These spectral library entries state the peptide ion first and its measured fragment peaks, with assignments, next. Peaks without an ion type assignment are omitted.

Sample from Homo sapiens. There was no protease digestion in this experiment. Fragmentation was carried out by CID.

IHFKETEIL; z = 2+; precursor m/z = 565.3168
245.185 5 y2
251.150 34 b2
398.218 13 b3
443.226 11 b7++
490.763 28 b8-H2O++
499.768 100 b8++
508.774 38 y8++
732.414 9 y6
756.403 4 b6
861.470 3 y7-H2O
879.481 74 y7
885.446 27 b7
998.531 10 b8
Assignment confidence: 99%